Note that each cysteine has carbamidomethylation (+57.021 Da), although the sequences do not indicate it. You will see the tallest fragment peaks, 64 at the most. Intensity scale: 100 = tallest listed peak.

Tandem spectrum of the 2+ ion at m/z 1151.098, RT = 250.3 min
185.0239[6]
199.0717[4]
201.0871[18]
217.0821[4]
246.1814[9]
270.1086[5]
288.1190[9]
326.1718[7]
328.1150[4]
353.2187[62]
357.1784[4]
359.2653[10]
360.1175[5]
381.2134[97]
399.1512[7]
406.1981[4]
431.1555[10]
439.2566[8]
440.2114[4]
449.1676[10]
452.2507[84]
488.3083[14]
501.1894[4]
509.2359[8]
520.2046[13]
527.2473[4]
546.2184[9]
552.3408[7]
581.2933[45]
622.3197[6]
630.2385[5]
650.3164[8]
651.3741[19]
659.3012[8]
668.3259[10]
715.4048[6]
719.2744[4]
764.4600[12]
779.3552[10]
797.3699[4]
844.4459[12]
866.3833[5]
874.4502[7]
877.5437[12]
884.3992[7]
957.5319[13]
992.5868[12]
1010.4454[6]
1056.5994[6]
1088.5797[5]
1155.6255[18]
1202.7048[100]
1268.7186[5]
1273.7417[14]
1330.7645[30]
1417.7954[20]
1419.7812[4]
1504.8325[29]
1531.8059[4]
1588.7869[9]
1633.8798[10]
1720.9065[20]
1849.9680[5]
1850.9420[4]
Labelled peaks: ES-H2O internal (199.0717), AE internal (201.0871), ES internal (217.0821), y2 (246.1814), AES-H2O internal (270.1086), AES internal (288.1190), PID internal (326.1718), a4 (353.2187), GVAE internal (357.1784), y3 (359.2653), b4 (381.2134), LYE internal (406.1981), PIDL internal (439.2566), b5 (452.2507), y4 (488.3083), PIDLL internal (552.3408), b6 (581.2933), b7-H2O (650.3164), y5 (651.3741), b7 (668.3259), PIDLLY internal (715.4048), y6 (764.4600), b8-H2O (779.3552), b8 (797.3699), b9-H2O (866.3833), y7 (877.5437), b9 (884.3992), b11-H2O (1010.4454), y10 (1202.7048), y11 (1273.7417), y12 (1330.7645), y13 (1417.7954), y14 (1504.8325), y15 (1633.8798), y16 (1720.9065)
Possible identities: {"[Gln->pyro-Glu]-QLGVAESESSGAPIDLLYELVK": 0.99}
Mods: cyclisation to pyroglutamate on the N-terminus
Formula: C103H165N23O36
Cleavages seen: 15 of 21
From protein: Protein Wiz (WIZ, O95785)
Location: 895-916
Neutral mass: 2300.181 Da
Residues the ladder does not order: Q1-V4, P13-D15, V21-K22

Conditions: The analysed material came from Homo sapiens. Sample details: material: high-grade serous ovarian tumour tissue; clinical group: high-grade serous ovarian cancer. Proteins were digested with trypsin. Precursor fragmentation: HCD.